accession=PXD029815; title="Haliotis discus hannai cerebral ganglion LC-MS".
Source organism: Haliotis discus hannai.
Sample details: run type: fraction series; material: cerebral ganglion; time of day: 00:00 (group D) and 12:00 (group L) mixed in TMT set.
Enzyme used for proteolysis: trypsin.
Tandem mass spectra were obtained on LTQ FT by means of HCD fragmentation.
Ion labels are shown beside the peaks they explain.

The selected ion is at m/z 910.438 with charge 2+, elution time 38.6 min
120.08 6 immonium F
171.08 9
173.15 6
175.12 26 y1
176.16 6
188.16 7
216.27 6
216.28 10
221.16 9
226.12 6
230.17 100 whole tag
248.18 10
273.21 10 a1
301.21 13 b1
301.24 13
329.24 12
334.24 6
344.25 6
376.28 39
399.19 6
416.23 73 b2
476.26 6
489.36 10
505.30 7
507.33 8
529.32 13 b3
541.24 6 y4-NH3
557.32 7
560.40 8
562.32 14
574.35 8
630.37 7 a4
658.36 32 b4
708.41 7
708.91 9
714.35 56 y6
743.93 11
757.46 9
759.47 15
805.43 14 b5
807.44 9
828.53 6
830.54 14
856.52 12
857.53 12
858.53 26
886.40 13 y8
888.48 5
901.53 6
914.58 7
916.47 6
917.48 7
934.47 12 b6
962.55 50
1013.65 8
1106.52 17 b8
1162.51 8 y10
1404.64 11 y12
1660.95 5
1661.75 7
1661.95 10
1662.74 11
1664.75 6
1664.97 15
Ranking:
- (+229.16)-ADIEFEGDGVH(+15.99)TER - 0.70
- something unlisted - 0.30
Measured neutral mass: 1818.861 Da